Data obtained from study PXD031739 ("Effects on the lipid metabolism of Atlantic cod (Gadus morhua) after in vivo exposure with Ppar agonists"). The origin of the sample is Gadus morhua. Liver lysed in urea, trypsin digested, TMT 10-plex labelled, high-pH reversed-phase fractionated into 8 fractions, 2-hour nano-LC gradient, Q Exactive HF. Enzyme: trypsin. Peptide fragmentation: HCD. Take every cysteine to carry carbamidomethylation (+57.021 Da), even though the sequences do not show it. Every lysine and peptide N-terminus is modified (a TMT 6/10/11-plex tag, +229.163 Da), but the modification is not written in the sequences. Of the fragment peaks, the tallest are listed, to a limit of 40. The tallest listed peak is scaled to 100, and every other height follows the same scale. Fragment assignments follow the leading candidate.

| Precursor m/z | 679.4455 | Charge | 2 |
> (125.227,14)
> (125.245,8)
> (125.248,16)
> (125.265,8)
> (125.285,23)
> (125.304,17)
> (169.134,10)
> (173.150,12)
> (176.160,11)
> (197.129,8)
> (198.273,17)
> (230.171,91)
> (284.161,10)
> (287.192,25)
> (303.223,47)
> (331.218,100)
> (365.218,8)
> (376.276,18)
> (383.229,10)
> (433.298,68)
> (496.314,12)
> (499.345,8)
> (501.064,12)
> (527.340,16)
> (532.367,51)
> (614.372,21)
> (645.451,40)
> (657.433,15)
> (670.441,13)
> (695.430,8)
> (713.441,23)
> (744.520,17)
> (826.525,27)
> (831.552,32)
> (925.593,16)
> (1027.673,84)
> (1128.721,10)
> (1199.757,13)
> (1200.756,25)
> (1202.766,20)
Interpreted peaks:
  376.276 y1 +K
  433.298 y2 +G
  532.367 y3 +V
  645.451 y4 +L
  744.520 y5 +V
  831.552 y6 +S
  1027.673 y8 +PV
  331.218 b1 +T
  527.340 b3 +PV
  614.372 b4 +S
  713.441 b5 +V
  826.525 b6 +L
  925.593 b7 +V
  695.430 b5-H2O
  303.223 a1
  499.345 a3
  670.441 precursor-H2O(2+)
  169.134 PV-CO internal
  197.129 PV internal
  284.161 PVS internal
  383.229 PVSV internal
  496.314 PVSVL internal
  230.171 intact tag
Top candidate: TPVSVLVGK (prob. 99%)
Formula: C57[13C]8H114N12[15N]2O16 | Error: +1.3 ppm | Explained intensity: 74% | Bonds covered: 7 of 8 | Residues the ladder does not order: P2-V3